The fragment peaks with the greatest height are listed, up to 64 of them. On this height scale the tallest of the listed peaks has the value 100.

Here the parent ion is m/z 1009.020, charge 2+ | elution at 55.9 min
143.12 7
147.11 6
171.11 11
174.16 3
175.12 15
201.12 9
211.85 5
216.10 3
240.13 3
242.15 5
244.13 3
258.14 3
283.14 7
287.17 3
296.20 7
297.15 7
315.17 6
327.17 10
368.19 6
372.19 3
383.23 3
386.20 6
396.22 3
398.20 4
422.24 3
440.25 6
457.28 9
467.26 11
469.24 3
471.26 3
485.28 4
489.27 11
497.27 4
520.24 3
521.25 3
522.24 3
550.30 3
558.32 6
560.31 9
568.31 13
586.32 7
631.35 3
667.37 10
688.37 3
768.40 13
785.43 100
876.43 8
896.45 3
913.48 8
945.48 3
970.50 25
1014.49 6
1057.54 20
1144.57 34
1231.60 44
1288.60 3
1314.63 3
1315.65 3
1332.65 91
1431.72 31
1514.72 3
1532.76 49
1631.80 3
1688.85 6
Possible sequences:
1. GLASGVTVTSSSGQPGAASQVR: very strong, 99%
Mods: none | Calculated mass: 2016.0236 Da | Matched intensity: 85% | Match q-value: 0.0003 | Measured neutral mass: 2016.025 Da | Order not fixed by the main ion series: G1-L2, S19-V21
Fragment matches: 175.12 -> y1, 489.27 -> y4, 560.31 -> y5, 631.35 -> y6, 688.37 -> y7, 785.43 -> y8, 913.48 -> y9, 970.50 -> y10, 1057.54 -> y11, 1144.57 -> y12, 1231.60 -> y13, 1332.65 -> y14, 1431.72 -> y15, 1532.76 -> y16, 1688.85 -> y18, 171.11 -> b2, 242.15 -> b3, 386.20 -> b5, 485.28 -> b6, 586.32 -> b7, 768.40 -> y8-NH3, 896.45 -> y9-NH3, 1314.63 -> y14-H2O, 368.19 -> b5-H2O, 467.26 -> b6-H2O, 568.31 -> b7-H2O, 667.37 -> b8-H2O, 143.12 -> a2, 457.28 -> a6, 558.32 -> a7, 201.12 -> int(VT), 216.10 -> int(SQ), 240.13 -> int(GVT-H2O), 244.13 -> int(SGV), 258.14 -> int(GVT), 283.14 -> int(GQP), 297.15 -> int(PGAA), 315.17 -> int(SQV)

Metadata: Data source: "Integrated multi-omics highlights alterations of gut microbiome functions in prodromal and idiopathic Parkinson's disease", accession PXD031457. The sample: organism: human gut metagenome; material: feces. Enzyme used for proteolysis: trypsin. Instrument of acquisition: Q Exactive HF.